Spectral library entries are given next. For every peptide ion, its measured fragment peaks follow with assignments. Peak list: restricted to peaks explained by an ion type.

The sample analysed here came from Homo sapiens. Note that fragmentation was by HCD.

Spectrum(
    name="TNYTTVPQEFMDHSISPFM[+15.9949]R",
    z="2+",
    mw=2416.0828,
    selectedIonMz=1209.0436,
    moz=np.array([1737.771, 1673.772, 869.389, 1177.546, 563.242, 662.312, 216.097, 379.160, 990.477, 566.273, 1177.049, 462.197, 653.308, 680.322, 926.480, 853.417, 1836.825, 581.253, 589.308, 480.207, 136.075]),
    y=np.array([100, 73, 56, 38, 37, 33, 31, 28, 28, 26, 24, 24, 22, 18, 11, 10, 9, 8, 7, 7, 7]),
    ion=["y14", "y14-CH4SO", "y14^2+", "prec-CH4SO^2+ iso1", "b5-H2O", "b6-H2O", "b2", "b3", "y8", "y4", "prec-CH4SO^2+", "b4-H2O", "y5", "b6", "y8-CH4SO", "y7", "y15", "b5", "y5-CH4SO", "b4", "imm(Y)"]
)
Conf.: firm